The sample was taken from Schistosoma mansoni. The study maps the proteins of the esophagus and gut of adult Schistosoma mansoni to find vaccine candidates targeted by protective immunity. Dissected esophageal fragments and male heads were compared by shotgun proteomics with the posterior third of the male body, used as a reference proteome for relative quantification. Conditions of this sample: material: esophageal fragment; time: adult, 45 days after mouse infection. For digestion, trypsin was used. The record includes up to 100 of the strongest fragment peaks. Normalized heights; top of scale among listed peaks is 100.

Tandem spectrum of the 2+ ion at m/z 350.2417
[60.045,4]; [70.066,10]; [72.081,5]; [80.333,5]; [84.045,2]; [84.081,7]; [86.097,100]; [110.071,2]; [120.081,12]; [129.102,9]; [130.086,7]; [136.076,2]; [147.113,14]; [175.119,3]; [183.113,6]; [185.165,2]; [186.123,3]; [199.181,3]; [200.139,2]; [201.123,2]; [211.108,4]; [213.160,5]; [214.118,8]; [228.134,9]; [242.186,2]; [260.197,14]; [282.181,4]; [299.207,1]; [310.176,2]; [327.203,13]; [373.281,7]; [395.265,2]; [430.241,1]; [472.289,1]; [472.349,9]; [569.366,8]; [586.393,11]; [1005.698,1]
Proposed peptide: GVVAILK, 65% or GVAVILK, 20%
The order of two neighbouring residues is in doubt.
Observed mass: 698.469 Da
Peak assignments (best match):
72.081 immonium V
84.081 immonium K-NH3
86.097 immonium L/I
129.102 a2
130.086 y1-NH3
147.113 y1
242.186 y2-H2O
260.197 y2
299.207 a4
327.203 b4
373.281 y3